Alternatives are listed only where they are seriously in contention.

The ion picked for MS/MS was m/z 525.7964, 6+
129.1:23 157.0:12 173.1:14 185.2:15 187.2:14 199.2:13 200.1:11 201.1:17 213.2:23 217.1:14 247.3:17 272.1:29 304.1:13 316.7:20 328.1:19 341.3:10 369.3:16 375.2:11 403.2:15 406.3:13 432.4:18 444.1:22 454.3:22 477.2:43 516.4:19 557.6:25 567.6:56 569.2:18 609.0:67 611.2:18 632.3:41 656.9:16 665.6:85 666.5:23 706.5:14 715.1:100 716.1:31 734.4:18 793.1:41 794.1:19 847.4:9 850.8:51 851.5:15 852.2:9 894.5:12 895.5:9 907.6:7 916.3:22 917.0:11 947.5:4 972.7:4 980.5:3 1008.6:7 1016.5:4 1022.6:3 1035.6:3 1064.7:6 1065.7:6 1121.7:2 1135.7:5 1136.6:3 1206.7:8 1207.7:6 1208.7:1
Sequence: LKVILPDDIGAALMDGVVLCHLANHIRPR - high
Modified residues: none; Monoisotopic mass: 3148.7365 Da; Mass error: -0.6 ppm; Intensity explained: 50%; Bonds covered: 14 of 28; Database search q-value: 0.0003; Protein match: Leucine-rich repeat and calponin homology domain-containing protein 2 (Lrch2, Q3UMG5); Residues the ladder does not order: L1-V3, L5-D8, I9-G10, G16-V18, H21-L22, A23-R27, P28-R29
What each peak is: 272.1 y2, 432.4 y7^2, 557.6 y9^2, 609.0 y10^2, 665.6 y11^2, 793.1 y14^2, 850.8 y15^2, 916.3 y16^2, 611.2 y16^3, 972.7 y17^2, 341.3 b3, 454.3 b4, 894.5 b8, 1064.7 b10, 1135.7 b11, 1206.7 b12, 157.0 y1-18, 567.6 y15^3 or b5, 715.1 y20^3 or y12^2, 895.5 b8 isotope, 1136.6 b11 isotope, 1207.7 b12 isotope

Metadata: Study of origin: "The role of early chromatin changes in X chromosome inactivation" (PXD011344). Derived from Mus musculus. Sample details: strain: TX1072 female embryonic stem cell line or derived clone; material: embryonic stem cell nuclear extract; extract: anti-FLAG immunoprecipitation, on-bead digest. The protease used was trypsin. The spectra come from Orbitrap Fusion, and fragmentation was by HCD. The fragment scans are low resolution (about ±0.5 m/z).